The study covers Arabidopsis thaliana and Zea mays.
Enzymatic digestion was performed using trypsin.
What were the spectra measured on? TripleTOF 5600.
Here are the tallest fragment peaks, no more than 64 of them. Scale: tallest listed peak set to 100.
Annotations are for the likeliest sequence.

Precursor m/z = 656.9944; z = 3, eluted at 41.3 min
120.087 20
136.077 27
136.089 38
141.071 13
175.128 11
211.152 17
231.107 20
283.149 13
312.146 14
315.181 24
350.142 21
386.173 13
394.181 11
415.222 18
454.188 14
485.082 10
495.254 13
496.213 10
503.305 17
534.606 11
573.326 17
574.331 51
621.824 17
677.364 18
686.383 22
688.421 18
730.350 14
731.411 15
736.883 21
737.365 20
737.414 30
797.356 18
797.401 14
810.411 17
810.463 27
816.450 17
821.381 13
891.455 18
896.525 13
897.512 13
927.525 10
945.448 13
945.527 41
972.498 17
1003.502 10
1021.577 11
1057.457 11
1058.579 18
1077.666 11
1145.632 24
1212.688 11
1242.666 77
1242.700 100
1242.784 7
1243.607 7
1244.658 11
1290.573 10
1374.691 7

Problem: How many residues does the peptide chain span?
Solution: Peptide length = 17 residues.

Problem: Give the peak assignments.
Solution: y11 1242.666 | y5 574.331 | y8 945.527 | imm Y 136.077 | y10 1145.632 | y12(2+) 686.383 | b3 350.142 | y13(2+) 736.883 | y3-17 415.222 | y12-18(2+) 677.364 | y9 1058.579 | y4 503.305 | y11(2+) 621.824 | y7 816.450 | y10(2+) 573.326 | y14(2+) 810.411 | y8-18 927.525

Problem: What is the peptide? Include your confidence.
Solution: ADYFTEPSIEELAAKER
Confidence: 99%

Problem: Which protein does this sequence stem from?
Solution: Nucleoporin autopeptidase (Zm00014a_004862, A0A3L6FYQ2, Zea mays), residues 859 to 875 (shared; other genes: 8).

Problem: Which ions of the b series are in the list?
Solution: b3.